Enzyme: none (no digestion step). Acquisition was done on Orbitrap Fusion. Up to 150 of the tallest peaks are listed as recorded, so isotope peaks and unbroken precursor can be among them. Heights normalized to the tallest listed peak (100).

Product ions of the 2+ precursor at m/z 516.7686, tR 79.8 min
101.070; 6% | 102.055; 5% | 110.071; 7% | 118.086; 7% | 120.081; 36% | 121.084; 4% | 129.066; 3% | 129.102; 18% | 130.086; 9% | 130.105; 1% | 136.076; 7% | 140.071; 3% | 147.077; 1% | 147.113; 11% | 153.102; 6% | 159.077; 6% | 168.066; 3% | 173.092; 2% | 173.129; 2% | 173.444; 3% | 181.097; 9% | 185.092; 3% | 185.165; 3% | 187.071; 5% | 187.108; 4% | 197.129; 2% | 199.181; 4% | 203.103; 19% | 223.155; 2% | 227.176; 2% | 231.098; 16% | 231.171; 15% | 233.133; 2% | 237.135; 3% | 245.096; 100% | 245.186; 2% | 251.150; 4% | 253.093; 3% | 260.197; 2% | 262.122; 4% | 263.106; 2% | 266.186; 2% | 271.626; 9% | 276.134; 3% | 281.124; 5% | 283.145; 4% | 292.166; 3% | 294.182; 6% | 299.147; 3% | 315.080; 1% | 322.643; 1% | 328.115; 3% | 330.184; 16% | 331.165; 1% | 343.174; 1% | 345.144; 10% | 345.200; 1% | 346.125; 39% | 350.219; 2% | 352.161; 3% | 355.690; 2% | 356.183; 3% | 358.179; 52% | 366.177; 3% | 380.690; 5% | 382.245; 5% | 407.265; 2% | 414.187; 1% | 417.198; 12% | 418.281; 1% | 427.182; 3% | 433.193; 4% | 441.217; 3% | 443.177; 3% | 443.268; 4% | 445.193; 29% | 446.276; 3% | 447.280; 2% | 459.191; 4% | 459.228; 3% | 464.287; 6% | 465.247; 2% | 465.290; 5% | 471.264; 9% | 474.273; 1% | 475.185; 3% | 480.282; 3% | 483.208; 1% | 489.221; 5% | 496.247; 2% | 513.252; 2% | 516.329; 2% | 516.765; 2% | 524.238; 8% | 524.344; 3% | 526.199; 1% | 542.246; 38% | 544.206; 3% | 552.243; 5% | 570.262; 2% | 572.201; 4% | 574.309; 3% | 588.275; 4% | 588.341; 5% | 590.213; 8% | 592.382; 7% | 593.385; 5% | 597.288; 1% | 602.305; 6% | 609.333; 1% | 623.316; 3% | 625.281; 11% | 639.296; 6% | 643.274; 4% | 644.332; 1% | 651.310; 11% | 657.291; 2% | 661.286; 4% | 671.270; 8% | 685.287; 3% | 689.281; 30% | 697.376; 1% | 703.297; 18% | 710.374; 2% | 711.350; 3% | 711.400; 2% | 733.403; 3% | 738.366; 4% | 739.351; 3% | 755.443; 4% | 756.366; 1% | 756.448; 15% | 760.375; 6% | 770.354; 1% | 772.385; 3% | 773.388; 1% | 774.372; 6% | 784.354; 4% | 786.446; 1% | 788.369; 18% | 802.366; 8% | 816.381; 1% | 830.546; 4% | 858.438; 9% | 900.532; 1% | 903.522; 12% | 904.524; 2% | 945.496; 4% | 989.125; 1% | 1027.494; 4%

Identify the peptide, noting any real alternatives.
TEDVPM[Oxidation]ILV (secure, 99%)

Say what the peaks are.
358.179: PM[Oxidation]I internal, 346.125: b3, 542.246: b5, 689.281: b6, 445.193: b4, 203.103: a2, 231.098: b2, 231.171: y2, 417.198: a4, 625.281: b6-CH4SO, 471.264: PM[Oxidation]IL internal, 524.238: b5-H2O, 802.366: b7, 671.270: b6-H2O, 118.086: y1, 774.372: a7, 588.341: y5, 102.055: E immonium, 459.191: DVPM[Oxidation] internal, 784.354: b7-H2O, 661.286: a6, 738.366: b7-CH4SO, 328.115: b3-H2O, 524.344: y5-CH4SO, 427.182: b4-H2O, 516.765: prec(2+)
Likely co-fragmented peptide: GEIDHVHIL, charge 2, m/z 516.78; its peaks: 187.071: b2, 245.186: y2, 382.245: y3, 552.243: b5, 651.310: b6, 733.403: y6, 788.369: b7